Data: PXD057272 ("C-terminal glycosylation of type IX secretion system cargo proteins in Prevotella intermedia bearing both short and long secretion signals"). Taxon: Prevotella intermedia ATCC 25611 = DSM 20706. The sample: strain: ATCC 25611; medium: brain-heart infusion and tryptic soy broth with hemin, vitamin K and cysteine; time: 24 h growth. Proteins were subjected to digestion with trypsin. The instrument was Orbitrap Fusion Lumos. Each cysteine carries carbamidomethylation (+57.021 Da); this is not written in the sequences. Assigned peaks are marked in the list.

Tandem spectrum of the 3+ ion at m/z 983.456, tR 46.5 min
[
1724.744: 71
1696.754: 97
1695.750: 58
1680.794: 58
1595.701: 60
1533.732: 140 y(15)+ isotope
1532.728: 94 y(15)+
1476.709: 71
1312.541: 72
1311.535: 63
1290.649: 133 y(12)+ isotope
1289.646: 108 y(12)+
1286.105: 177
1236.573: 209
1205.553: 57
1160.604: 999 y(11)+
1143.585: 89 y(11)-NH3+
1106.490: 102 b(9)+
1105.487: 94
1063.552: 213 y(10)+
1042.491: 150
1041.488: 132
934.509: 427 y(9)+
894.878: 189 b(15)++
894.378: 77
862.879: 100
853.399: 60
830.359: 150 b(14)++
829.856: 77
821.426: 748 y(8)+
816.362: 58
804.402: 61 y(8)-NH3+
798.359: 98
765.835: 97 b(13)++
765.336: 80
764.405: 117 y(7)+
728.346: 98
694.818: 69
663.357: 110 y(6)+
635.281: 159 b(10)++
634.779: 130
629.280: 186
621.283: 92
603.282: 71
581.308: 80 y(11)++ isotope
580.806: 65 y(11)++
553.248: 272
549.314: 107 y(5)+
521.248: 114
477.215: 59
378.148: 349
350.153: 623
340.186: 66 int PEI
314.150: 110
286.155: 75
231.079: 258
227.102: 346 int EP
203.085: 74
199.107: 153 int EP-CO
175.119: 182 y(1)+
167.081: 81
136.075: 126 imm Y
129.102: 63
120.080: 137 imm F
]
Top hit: [+43.0058]-MGFVGYRHDYFGGEEPEIGTNGFGLR, 70%